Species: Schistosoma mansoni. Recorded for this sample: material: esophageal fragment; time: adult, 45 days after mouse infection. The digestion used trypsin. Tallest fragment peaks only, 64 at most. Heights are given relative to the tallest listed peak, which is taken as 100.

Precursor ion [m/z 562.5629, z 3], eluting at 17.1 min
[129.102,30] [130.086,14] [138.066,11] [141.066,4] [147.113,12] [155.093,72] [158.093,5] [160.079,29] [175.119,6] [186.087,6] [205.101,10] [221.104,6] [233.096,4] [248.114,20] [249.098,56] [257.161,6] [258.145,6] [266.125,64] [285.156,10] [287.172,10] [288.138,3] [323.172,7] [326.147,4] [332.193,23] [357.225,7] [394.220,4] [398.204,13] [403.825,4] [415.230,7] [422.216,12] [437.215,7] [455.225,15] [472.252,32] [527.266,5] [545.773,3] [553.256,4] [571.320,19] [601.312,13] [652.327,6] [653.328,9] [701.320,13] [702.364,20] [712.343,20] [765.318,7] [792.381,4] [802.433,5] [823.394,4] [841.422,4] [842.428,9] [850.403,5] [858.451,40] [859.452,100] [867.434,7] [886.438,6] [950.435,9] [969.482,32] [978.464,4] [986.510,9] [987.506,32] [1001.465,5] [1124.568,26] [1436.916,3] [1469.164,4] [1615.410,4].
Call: MTGDSEDGKNDDVM[Oxidation]R (highly likely)
PTMs: oxidation on M14 | Chemical formula: C63H104N20O30S2 | Calculated monoisotopic mass: 1684.6669 Da | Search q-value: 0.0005 | Measured neutral mass: 1684.667 Da | Order taken from the database: M1-T2, G3-D7, G8-K9, D11-M14
Peak identities:
158.093: y1-NH3
175.119: y1
205.101: a2
233.096: b2
326.147: y5(2+)
357.225: y3-CH4SO
472.252: y4-CH4SO
701.320: y6-CH4SO
765.318: y6
886.438: y8-CH4SO
950.435: y8
1001.465: y9-CH4SO